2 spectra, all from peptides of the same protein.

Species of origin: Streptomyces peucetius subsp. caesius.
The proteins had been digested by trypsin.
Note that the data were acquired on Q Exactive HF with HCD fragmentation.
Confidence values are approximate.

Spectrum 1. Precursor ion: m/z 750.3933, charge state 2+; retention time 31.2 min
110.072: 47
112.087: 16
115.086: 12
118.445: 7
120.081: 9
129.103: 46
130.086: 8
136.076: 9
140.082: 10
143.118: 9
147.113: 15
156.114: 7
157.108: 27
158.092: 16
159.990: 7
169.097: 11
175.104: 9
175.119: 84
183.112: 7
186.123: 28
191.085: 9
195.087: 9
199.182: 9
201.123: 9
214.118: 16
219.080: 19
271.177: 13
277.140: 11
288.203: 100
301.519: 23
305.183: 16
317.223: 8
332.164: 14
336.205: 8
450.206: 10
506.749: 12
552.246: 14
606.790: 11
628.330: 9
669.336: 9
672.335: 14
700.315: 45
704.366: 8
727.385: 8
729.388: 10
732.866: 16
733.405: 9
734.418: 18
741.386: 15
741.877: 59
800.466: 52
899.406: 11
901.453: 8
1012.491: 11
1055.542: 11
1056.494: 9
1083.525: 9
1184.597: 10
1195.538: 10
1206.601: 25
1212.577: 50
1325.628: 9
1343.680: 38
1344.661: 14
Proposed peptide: RHGFSDAQIAEIR (99%)
What each peak is: 110.072: imm H | 112.087: imm R-NH3 | 120.081: imm F | 157.108: y1-H2O | 158.092: y1-NH3 | 175.119: y1 | 195.087: internal HG | 271.177: y2-NH3 | 277.140: b2-NH3 | 288.203: y2 | 450.206: b8++ | 506.749: b9++ | 606.790: b11++ | 672.335: y12++ | 700.315: b6 | 741.386: precursor-H2O++ | 741.877: precursor-NH3++ | 800.466: y7 | 899.406: b8 | 1012.491: b9 | 1083.525: b10 | 1195.538: b11-NH3 | 1206.601: y11 | 1212.577: b11 | 1343.680: y12

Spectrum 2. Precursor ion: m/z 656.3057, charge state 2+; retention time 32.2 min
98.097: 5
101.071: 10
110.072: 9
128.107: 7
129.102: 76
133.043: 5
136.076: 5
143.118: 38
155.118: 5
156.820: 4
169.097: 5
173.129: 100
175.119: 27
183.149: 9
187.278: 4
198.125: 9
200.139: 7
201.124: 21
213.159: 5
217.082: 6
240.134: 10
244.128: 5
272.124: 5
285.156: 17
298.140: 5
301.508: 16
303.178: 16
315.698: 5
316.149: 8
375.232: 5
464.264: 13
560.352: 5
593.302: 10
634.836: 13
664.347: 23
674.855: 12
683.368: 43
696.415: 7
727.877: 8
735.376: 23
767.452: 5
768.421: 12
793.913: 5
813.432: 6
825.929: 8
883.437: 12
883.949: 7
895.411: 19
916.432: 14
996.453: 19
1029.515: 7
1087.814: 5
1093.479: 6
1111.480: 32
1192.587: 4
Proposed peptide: TVDTC[Carbamidomethyl]AAEFAAR (99%)
What each peak is: 133.043: imm C(cam) | 173.129: a2 | 175.119: y1 | 201.124: b2 | 217.082: internal DT | 272.124: internal AAE | 298.140: b3-H2O | 316.149: b3 | 464.264: y4 | 593.302: y5 | 664.347: y6 | 735.376: y7 | 895.411: y8 | 996.453: y9 | 1093.479: y10-H2O | 1111.480: y10

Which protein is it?
Carbamoyl phosphate synthase large chain (carB, A0ABY6I2E7).

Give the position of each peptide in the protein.
RHGFSDAQIAEIR (494-506), TVDTCAAEFAAR (528-539).

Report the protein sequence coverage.
Coverage 2% (25/1102 residues).